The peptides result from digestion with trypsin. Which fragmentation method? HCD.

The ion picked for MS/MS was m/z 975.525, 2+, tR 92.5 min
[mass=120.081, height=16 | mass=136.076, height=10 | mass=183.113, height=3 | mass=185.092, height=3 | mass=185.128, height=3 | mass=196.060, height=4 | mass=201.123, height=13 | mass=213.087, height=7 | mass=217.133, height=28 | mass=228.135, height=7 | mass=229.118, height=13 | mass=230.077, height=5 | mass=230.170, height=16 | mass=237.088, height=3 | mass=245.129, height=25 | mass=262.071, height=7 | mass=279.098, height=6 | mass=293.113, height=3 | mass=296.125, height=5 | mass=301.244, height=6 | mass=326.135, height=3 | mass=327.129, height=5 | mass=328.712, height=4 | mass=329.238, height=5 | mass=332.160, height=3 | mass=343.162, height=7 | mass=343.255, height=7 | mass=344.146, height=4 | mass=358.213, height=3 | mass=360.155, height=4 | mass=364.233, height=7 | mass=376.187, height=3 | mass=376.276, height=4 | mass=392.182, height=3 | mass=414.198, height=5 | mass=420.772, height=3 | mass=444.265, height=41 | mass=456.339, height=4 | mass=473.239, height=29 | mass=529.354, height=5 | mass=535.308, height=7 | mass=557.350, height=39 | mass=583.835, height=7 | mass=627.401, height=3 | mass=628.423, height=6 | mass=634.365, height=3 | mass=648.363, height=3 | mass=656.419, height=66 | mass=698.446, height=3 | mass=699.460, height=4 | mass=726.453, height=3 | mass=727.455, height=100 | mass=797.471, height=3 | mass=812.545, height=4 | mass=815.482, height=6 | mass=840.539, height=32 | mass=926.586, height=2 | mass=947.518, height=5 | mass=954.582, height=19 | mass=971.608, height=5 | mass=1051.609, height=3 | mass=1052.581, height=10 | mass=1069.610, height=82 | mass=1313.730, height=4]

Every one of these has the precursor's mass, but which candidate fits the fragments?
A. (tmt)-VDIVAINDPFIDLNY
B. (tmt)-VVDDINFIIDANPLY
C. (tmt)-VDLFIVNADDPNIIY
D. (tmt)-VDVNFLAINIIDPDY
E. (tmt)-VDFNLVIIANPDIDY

A, which is (tmt)-VDIVAINDPFIDLNY.

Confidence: 99%
Matched peaks: y2 (296.125), b1 (329.238), b2 (444.265), b3 (557.350), b4 (656.419), b5 (727.455), b6 (840.539), b7 (954.582), b8 (1069.610), b10 (1313.730), y2-17 (279.098), y3-17 (392.182), b8-17 (1052.581), a1 (301.244), a3 (529.354), a4 (628.423), a5 (699.460), a6 (812.545), a7 (926.586), internal DP-28 (185.092), internal AI (185.128), internal DI-28 (201.123), internal DP (213.087), internal PF-28 (217.133), internal IN (228.135), internal DI (229.118), internal ND (230.077), internal PF (245.129), internal NDP (327.129), internal IND (343.162), internal PFI (358.213), internal DPF (360.155), internal FID (376.187), internal AIND (414.198), internal DPFI (473.239), imm F (120.081), imm Y (136.076), tag ion (230.170)